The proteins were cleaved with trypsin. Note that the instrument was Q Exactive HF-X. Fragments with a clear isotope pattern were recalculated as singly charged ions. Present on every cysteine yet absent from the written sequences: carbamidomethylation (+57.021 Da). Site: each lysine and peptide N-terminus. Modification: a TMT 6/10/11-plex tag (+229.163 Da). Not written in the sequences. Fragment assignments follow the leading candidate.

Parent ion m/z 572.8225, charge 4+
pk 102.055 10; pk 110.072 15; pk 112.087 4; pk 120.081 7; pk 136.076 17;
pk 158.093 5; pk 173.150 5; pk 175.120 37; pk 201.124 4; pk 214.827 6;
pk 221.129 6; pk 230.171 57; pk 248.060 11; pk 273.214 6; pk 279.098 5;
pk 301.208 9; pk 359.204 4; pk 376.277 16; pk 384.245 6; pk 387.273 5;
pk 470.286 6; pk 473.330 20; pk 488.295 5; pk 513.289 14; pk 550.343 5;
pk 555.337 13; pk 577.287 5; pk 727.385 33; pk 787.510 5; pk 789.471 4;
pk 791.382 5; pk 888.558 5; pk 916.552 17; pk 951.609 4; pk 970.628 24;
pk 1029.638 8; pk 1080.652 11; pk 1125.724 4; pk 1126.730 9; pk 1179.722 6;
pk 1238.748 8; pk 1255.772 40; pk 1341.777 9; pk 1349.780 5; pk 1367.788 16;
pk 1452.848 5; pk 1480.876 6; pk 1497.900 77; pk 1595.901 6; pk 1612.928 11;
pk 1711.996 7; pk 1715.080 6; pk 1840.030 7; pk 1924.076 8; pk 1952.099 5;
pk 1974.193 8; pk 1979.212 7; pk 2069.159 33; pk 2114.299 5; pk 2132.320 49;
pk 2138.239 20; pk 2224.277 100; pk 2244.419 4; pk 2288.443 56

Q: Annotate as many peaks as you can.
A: 102.055: E immonium | 112.087: R-NH3 immonium | 158.093: y1-NH3+ | 175.120: y1+ | 230.171: tag ion | 273.214: a1+ | 301.208: b1+ | 384.245: b2-CH4SO+ | 387.273: y3+ | 513.289: b3-CH4SO+ | 577.287: b3+ | 727.385: b5-CH4SO+ | 791.382: b5+ | 970.628: y6+ | 1126.730: y7+ | 1238.748: y8-NH3+ | 1255.772: y8+ | 1367.788: y9-NH3+ | 1480.876: y10-NH3+ | 1497.900: y10+ | 1595.901: y11-NH3+ | 1612.928: y11+ | 1711.996: y12+ | 1924.076: y14-CH4SO+

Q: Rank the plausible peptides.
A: AM[Oxidation]EVDIEERPKELVR
Reliability: firm
Alternative assignments: none close

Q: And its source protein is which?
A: Nucleolar protein 16 (NOP16, Q9Y3C1), residues 75 to 89.

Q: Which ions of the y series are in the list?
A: y1, y3, y6, y7, y8, y10, y11 and y12.